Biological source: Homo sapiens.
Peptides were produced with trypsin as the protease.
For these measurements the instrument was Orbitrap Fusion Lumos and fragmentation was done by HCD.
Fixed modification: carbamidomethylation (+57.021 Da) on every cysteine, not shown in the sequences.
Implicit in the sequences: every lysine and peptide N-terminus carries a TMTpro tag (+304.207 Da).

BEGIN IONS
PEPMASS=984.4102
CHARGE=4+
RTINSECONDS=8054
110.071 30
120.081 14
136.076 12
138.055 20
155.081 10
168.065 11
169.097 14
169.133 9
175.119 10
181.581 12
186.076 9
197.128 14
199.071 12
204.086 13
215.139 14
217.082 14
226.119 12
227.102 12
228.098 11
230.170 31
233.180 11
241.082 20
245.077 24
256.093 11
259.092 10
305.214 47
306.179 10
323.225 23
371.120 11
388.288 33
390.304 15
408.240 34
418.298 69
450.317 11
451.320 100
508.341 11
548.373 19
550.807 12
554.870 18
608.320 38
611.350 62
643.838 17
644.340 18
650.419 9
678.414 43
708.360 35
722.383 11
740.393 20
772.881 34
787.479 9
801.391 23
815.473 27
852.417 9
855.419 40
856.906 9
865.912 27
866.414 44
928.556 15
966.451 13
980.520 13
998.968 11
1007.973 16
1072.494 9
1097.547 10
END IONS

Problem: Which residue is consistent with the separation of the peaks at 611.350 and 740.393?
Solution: A gap of 129.043 fits glutamate (E), residue mass 129.043.

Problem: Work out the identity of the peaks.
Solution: y_1 +K at 451.320, y_2 +C at 611.350, y_2++ at 306.179, y_3 +E at 740.393, y_4 +D at 855.419, y_6 +IE at 1097.547, b_1 +L at 418.298, b_3 +PY at 678.414, b_4 +H at 815.473, b_4++ at 408.240, b_5 +L at 928.556, b_7++ +GD at 550.807, b_8++ +D at 608.320, b_9++ +A at 643.838, b_10++ +E at 708.360, b_11++ +E at 772.881, b_12++ +G at 801.391, b_13++ +E at 865.912, y_3-H2O at 722.383, y_5-H2O at 966.451, b_13-H2O++ at 856.906, a_1 at 390.304, a_3 at 650.419, a_4 at 787.479, DE-CO internal at 217.082, EE-H2O internal at 241.082, DE internal at 245.077, EE internal at 259.092, imm. H at 110.071, imm. Y at 136.076, whole tag at 305.214, b_9++ 13C at 644.340, b_13++ 13C at 866.414

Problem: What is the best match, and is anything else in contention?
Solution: LPYHLGDDAEEGEVS[+79.9663]DEDS[+79.9663]ADEIEDECK (0.99)

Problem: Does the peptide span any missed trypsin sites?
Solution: Missed sites: 0.